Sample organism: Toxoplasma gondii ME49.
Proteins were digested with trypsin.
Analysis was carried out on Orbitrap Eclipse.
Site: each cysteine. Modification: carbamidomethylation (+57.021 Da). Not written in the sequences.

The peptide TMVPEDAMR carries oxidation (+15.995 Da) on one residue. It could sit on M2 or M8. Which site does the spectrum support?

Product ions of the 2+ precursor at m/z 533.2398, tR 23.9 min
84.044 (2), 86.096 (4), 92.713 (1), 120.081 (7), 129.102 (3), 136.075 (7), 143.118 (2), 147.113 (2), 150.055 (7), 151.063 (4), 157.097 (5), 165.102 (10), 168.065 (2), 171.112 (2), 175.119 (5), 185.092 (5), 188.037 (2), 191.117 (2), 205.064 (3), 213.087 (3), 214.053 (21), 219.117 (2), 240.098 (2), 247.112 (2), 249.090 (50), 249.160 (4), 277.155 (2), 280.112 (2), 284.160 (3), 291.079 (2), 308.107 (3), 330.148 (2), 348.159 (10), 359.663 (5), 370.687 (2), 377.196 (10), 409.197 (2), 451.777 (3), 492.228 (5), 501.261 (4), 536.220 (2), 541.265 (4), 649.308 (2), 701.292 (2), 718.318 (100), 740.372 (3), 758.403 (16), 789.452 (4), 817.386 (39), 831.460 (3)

What is seen for b2 at 249.090, y6 at 718.318 and y7 at 817.386 fits M2 and does not fit M8. The position is M2, as in TM[Oxidation]VPEDAMR.

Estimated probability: 0.99
Annotated peaks: y6 at 718.318; b2 at 249.090; y7 at 817.386; b3 at 348.159; y3 at 377.196; b2-CH4SO at 185.092; y1 at 175.119; y6 2+ at 359.663; y4 at 492.228; b3-CH4SO at 284.160; internal M[Oxidation]V at 247.112; y7 2+ at 409.197; internal M[Oxidation]V-CO at 219.117; b3-H2O at 330.148; y6-NH3 at 701.292; Imm-E-H2O at 84.044